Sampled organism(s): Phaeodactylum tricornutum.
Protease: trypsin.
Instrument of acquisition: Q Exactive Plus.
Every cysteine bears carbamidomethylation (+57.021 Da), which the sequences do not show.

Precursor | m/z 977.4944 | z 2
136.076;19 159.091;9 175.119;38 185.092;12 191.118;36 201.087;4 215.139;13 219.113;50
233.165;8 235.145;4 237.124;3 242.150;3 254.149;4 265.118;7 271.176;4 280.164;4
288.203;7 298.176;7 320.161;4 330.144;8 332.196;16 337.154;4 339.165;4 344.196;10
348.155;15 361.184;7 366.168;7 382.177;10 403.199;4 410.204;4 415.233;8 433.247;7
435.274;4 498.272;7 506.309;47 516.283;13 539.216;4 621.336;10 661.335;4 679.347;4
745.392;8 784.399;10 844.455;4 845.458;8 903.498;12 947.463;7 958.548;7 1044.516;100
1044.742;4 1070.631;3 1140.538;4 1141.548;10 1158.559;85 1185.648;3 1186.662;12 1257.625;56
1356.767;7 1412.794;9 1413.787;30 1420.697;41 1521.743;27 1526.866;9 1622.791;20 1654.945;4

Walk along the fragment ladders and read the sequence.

The precursor ion at m/z 977.4944 carries charge 2+, so its neutral mass is 1952.974 Da.

y-ion series, C-terminus onward, starting at 19.018 (water plus a proton):
y1 175.119: +156.101 = R
y2 288.203: +113.084 = L/I
y3 435.274: +147.071 = F
y4 506.309: +71.035 = A
y5 621.336: +115.027 = D
y6 784.399: +163.063 = Y
y7 947.463: +163.064 = Y
y8 1044.516: +97.053 = P
y9 1158.559: +114.043 = N
y10 1257.625: +99.066 = V
y11 1420.697: +163.072 = Y
y12 1521.743: +101.046 = T
y13 1622.791: +101.048 = T
From the last y ion to the whole peptide (MH+): 331.19 = a gap of unknown composition

b ions in order from the N-terminus, measured from a proton (1.007):
b2 219.113: +218.106 = tentatively A + F, order unknown
b3 332.196: +113.083 = L/I
b4 433.247: +101.051 = T

So far the sequence reads <218.106>LTTYVNPYYDAFLR, with masses in place of the unread parts. Read L as L or I.

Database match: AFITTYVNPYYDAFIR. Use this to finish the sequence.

218.106 Da is AF, whose residues add up to 218.106.
The peptide's calculated mass is 1952.967 Da.

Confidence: 0.99
Peak annotations: 175.12 [y1], 288.20 [y2], 435.27 [y3], 506.31 [y4], 621.34 [y5], 784.40 [y6], 947.46 [y7], 1044.52 [y8], 1158.56 [y9], 1257.63 [y10], 1420.70 [y11], 1521.74 [y12], 1622.79 [y13], 219.11 [b2], 332.20 [b3], 433.25 [b4], 271.18 [y2-NH3], 1140.54 [y9-H2O], 415.23 [b4-H2O], 516.28 [b5-H2O], 679.35 [b6-H2O], 191.12 [a2], 215.14 [internal-IT], 237.12 [internal-TY-CO], 265.12 [internal-TY], 348.16 [internal-TTY-H2O], 366.17 [internal-TTY], 539.22 [internal-PYYD], 136.08 [immonium Y]